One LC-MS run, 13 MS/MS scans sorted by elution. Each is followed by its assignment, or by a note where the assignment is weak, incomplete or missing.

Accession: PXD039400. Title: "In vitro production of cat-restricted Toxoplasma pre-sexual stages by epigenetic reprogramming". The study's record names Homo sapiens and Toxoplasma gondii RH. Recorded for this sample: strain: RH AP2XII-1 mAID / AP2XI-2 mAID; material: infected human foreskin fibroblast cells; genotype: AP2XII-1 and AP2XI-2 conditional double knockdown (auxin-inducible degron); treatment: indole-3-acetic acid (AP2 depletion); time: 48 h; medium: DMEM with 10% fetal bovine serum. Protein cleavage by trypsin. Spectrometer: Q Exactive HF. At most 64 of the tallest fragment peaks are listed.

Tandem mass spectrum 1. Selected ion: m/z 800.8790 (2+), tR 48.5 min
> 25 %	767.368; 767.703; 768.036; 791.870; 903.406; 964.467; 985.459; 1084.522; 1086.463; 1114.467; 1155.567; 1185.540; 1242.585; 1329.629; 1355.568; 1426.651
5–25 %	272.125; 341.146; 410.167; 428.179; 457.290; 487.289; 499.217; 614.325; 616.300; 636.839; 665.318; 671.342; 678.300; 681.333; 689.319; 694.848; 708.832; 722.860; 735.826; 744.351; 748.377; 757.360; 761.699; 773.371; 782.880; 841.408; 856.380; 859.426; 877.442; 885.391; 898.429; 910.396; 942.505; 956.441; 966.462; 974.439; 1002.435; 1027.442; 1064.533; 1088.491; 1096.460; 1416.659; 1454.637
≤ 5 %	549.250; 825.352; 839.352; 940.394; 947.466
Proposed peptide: ELATPNAPQEGSEEK via the M+1 peak, probability 90%
Chemical formula: C66H106N18O28
Neutral mass: 1599.743 Da (M+1 peak)
Peak identities: y5 at 549.25, y6 at 678.30, parent-17^2 at 791.87, y8-18 at 885.39, y8 at 903.41, y9-18 at 956.44, y9 at 974.44, y10 at 1088.49, y11 at 1185.54

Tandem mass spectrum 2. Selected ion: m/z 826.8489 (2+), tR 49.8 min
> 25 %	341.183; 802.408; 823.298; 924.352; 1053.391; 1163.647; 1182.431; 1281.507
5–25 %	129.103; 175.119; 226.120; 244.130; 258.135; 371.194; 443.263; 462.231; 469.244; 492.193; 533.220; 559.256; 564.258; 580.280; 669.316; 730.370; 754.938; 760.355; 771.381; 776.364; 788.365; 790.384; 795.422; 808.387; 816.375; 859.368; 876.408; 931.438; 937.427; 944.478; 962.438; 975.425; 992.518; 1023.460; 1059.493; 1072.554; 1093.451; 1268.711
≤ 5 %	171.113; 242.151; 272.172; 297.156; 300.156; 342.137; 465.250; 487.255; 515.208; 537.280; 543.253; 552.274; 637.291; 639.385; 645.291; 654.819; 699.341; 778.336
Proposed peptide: AVAEVEETPC[+57.0215]C[+57.0215]AC[+57.0215]R via the M+1 peak, probability 99%
Chemical formula: C64H106N20O25S3
Neutral mass: 1651.683 Da (M+1 peak)
Peak identities: b2 at 171.11, y1 at 175.12, b3 at 242.15, int. VAE at 300.16, b4 at 371.19, y6 at 823.30, y7 at 924.35, y8 at 1053.39, y9 at 1182.43, y10 at 1281.51

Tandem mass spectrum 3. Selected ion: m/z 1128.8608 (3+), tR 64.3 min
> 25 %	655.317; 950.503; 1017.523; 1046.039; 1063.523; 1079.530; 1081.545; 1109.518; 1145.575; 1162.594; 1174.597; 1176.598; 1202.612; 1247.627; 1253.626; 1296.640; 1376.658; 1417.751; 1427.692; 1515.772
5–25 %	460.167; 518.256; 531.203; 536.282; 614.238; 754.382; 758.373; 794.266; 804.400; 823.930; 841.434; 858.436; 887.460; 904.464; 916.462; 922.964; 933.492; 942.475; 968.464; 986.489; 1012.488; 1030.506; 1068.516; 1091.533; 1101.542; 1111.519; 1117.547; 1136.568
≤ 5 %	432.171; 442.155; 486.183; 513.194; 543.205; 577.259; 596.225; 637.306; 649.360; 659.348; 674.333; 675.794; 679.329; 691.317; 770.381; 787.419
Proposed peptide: SDEGAATC[+57.0215]STGGGAAGPEGPHVGLAPEPVVHGAAGDK via the M+1 peak, probability 99%
Chemical formula: C140H219N43O53S
Neutral mass: 3383.561 Da (M+1 peak)
Peak identities: a5 at 432.17, b5-18 at 442.16, b5 at 460.17, b6-18 at 513.19, y6 at 518.26, b6 at 531.20, b7-18 at 614.24, y7-18 at 637.31, y7 at 655.32, int. PEPVVH at 659.35, y8 at 754.38, y19^2 at 904.46, y10-17 at 933.49, y10 at 950.50, y21^2 at 1017.52, y22^2 at 1046.04, y11 at 1079.53, y23^2 at 1081.55, y25-18^2 at 1136.57, y25^2 at 1145.58, y12 at 1176.60, y27^2 at 1202.61, y13 at 1247.63, y29^2 at 1296.64, y30^2 at 1376.66, y15 at 1417.75

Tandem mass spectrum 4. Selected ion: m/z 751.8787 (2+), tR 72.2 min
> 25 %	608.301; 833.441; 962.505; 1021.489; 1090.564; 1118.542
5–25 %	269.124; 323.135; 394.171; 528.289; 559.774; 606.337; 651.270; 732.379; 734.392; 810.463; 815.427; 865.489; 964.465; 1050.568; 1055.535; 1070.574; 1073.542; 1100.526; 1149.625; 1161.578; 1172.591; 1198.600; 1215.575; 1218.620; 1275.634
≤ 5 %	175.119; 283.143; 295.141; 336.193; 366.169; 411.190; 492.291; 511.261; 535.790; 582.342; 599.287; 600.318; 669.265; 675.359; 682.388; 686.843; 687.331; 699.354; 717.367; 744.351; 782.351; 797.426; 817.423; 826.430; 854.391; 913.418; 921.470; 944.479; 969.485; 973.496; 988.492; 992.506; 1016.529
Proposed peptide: EPGGAQEVQNFVAR via the M+1 peak, probability 99%
Chemical formula: C64H100N20O22
Neutral mass: 1501.743 Da (M+1 peak)
Peak identities: y1 at 175.12, b4-18 at 323.14, b5-18 at 394.17, y4 at 492.29, y5 at 606.34, b7-18 at 651.27, y13^2 at 686.84, y6-17 at 717.37, y6 at 734.39, y8-18 at 944.48, y8 at 962.51, y9-17 at 1073.54, y9 at 1090.56, y10 at 1161.58, y11 at 1218.62, y12 at 1275.63

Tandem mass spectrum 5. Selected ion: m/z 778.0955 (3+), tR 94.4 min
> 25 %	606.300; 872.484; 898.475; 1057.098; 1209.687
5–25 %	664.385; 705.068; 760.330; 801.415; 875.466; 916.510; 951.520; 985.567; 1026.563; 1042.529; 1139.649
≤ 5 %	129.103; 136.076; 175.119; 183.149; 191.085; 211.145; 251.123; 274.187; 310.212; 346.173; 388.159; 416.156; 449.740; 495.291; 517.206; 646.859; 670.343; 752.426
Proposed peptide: M[+15.9949]APLASLQHQVIKPGSGSPLQR via the M+1 peak, probability 90%
Chemical formula: C101H171N31O30S
Neutral mass: 2331.265 Da (M+1 peak)
Peak identities: y1 at 175.12, a2 at 191.09, y9^2 at 449.74, y20^3 at 705.07, y14^2 at 752.43, y8 at 801.42, y9 at 898.48, y17^2 at 916.51, y10 at 1026.56, y20^2 at 1057.10, y11 at 1139.65

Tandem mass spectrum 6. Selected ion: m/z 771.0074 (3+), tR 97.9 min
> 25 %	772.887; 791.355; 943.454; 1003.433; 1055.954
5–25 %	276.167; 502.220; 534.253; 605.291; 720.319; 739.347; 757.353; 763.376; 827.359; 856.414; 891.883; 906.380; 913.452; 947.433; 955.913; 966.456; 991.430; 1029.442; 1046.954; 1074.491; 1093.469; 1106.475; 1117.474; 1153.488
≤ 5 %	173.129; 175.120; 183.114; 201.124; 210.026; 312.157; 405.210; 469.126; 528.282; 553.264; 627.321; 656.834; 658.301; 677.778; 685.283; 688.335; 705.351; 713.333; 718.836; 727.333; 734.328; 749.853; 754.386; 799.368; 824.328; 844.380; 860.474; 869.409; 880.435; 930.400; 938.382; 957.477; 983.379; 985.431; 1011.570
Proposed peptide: none found
Neutral mass: 2310.000 Da

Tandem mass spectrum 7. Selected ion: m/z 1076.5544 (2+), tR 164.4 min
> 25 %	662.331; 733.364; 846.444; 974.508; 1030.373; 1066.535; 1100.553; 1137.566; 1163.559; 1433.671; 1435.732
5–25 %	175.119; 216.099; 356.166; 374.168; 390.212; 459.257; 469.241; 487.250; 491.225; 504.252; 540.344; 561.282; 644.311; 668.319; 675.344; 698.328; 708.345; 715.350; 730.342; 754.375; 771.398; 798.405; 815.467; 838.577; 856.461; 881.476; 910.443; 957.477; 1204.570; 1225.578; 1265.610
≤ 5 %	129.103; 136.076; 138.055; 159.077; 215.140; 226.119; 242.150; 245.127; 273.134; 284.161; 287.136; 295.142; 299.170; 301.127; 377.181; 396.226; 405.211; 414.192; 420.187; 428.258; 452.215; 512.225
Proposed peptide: SASQITQGLQYQIATGNWGK via the M+1 peak, probability 98%
Chemical formula: C94H147N27O31
Neutral mass: 2151.094 Da (M+1 peak)
Peak identities: y1-18 at 129.10, immonium Y at 136.08, b2 at 159.08, int. IT at 215.14, int. SQ at 216.10, int. QI at 242.15, int. NW-28 at 273.13, int. ASQ at 287.14, int. QGL at 299.17, int. NW at 301.13, b4 at 374.17, y3 at 390.21, int. LQY at 405.21, int. QYQ at 420.19, a5 at 459.26, b5-18 at 469.24, b5 at 487.25, y4 at 504.25, y5 at 561.28, y6-18 at 644.31, y6 at 662.33, y7-18 at 715.35, y7 at 733.36, y8 at 846.44, y9-17 at 957.48, y9 at 974.51, y10 at 1137.57, y11 at 1265.61, y13 at 1435.73

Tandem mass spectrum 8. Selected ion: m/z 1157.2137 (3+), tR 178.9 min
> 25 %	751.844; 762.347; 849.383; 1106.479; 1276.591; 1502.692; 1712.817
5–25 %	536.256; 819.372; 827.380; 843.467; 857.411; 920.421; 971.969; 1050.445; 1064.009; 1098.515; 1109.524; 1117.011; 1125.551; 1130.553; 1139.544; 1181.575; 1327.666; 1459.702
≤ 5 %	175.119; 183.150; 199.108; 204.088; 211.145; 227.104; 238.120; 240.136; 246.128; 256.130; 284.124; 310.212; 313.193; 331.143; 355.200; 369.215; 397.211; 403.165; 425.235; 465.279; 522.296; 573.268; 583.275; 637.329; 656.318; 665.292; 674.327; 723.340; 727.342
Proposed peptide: VAC[+57.0215]IETPLVDESGESPAPLPEGLGEASPETC[+57.0215]QK via the M+2 peak, probability 90%
Chemical formula: C146H235N37O56S2
Neutral mass: 3468.619 Da (M+2 peak)
Peak identities: int. PL-28 at 183.15, int. TP at 199.11, int. PL at 211.15, int. PE at 227.10, int. SPA-18 at 238.12, int. SPA at 256.13, int. PEG at 284.12, int. PLV at 310.21, b3 at 331.14, int. LPEG at 397.21, int. C[+57.0215]IE at 403.17, y4 at 536.26, b5 at 573.27, int. PEGLGE at 583.28, b6-18 at 656.32, y5 at 665.29, b6 at 674.33, y14^2 at 751.84, y6 at 762.35, y7 at 849.38, y8 at 920.42, y10 at 1106.48, y12 at 1276.59, y14 at 1502.69, y16 at 1712.82

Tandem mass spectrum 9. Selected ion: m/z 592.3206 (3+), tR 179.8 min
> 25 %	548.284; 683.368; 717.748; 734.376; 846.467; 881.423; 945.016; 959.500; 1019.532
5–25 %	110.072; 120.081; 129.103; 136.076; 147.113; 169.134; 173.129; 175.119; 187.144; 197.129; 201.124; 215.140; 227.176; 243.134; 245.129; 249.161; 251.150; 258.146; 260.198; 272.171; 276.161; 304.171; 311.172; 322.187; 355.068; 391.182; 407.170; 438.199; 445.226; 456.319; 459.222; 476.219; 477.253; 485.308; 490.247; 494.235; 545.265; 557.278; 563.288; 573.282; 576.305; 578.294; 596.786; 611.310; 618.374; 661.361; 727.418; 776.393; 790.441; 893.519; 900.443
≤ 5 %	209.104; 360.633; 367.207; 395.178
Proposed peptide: KLTIPPENFPFVDEK via the M+1 peak, probability 99%
Chemical formula: C84H128N18O24
Neutral mass: 1773.940 Da (M+1 peak)
Peak identities: immonium F at 120.08, y1-18 at 129.10, y1 at 147.11, y2-18 at 258.15, y2 at 276.16, y3 at 391.18, int. PPEN at 438.20, b4 at 456.32, int. PFVD at 459.22, y4 at 490.25, b12-18^2 at 683.37, y6 at 734.38, y7 at 881.42, b8 at 893.52

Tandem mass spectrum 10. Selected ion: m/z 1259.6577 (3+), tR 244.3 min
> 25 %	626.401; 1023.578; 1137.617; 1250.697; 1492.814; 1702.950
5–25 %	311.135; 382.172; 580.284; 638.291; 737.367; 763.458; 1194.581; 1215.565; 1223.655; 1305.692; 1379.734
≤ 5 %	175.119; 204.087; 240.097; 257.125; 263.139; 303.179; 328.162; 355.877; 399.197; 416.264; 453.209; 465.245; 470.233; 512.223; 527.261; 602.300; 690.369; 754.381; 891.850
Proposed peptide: QQAAAQGVSEQELYGASLNQPILELNPYHPIIQR via the M+1 peak, probability 85% or something unlisted, probability 15%
Chemical formula: C167H263N47O53
Neutral mass: 3775.951 Da (M+1 peak)
Peak identities: y1 at 175.12, b2-17 at 240.10, b2 at 257.13, y2 at 303.18, b3-17 at 311.14, b3 at 328.16, b4-17 at 382.17, b4 at 399.20, y3 at 416.26, b5-17 at 453.21, b5 at 470.23, int. NPYH at 512.22, b6-18 at 580.28, y5 at 626.40, b7-17 at 638.29, y11^2 at 690.37, b8-17 at 737.37, b8 at 754.38, y6 at 763.46, y8 at 1023.58, y9 at 1137.62, y10 at 1250.70, y11 at 1379.73, y12 at 1492.81, y14 at 1702.95

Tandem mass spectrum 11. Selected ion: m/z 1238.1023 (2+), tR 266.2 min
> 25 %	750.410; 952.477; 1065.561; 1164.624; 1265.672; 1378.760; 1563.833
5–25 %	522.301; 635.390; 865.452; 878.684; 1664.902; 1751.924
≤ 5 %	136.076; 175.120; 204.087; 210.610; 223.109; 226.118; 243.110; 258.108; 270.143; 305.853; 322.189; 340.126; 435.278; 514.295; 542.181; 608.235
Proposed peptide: SYQNDNSTGQLTVLSDDLSIFR via the M+2 peak, probability 98%
Chemical formula: C105H165N29O40
Neutral mass: 2474.190 Da (M+2 peak)
Peak identities: immonium Y at 136.08, y1 at 175.12, a2 at 223.11, int. QN at 243.11, y2 at 322.19, y3 at 435.28, y4 at 522.30, b5 at 608.24, y5 at 635.39, y6 at 750.41, y7 at 865.45, y8 at 952.48, y9 at 1065.56, y10 at 1164.62, y11 at 1265.67, y12 at 1378.76, y14 at 1563.83, y15 at 1664.90, y16 at 1751.92

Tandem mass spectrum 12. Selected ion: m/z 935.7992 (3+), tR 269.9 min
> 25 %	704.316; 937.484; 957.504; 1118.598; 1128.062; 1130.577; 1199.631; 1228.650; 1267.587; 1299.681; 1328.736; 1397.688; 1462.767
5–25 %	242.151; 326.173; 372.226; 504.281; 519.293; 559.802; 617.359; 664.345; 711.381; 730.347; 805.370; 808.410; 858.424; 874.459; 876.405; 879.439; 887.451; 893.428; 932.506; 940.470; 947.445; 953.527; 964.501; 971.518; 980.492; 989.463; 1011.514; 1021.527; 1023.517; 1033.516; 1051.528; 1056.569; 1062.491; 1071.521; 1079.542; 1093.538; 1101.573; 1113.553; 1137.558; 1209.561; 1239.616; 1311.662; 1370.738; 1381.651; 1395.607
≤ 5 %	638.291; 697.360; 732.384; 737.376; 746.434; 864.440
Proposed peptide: THSAAPVPPLPDLLGEFDAATPGGASC[+57.0215]R via the M+1 peak, probability 90%
Chemical formula: C122H190N34O40S
Neutral mass: 2804.376 Da (M+1 peak)
Peak identities: b7 at 664.35, y7 at 704.32, y8 at 805.37, y9 at 876.41, y10 at 947.45, b10-18 at 953.53, b23^2 at 1128.06, y12 at 1209.56, y14 at 1395.61

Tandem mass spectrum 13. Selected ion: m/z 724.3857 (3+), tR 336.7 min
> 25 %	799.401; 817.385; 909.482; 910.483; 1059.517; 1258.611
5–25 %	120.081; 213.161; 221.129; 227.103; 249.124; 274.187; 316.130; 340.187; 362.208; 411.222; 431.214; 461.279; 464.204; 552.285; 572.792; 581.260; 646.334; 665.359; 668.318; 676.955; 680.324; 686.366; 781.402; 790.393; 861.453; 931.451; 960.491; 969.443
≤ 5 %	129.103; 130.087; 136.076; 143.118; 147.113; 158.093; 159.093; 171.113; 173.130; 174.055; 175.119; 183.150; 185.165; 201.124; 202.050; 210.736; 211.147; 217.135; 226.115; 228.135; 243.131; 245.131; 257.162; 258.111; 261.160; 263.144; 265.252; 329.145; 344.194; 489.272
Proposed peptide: TFLVIPELAQELHVW[+31.9898]TDK, probability 85% or something unlisted, probability 15%
Chemical formula: C101H155N23O30
Precursor error: +2.0 ppm
Neutral mass: 2170.135 Da
Peak identities: immonium F at 120.08, y1-18 at 129.10, y1-17 at 130.09, y1 at 147.11, immonium W at 159.09, int. IP-28 at 183.15, int. LV-28 at 185.17, int. IP at 211.15, int. LV at 213.16, a2 at 221.13, int. PE at 227.10, b2 at 249.12, int. QE at 258.11, int. FL at 261.16, int. AQE at 329.15, int. IPE at 340.19, b3-18 at 344.19, b3 at 362.21, int. PELA at 411.22, b4 at 461.28, y4 at 581.26, y5 at 680.32, y13-18^2 at 790.39, y13^2 at 799.40, y6 at 817.39, y8 at 1059.52, y10 at 1258.61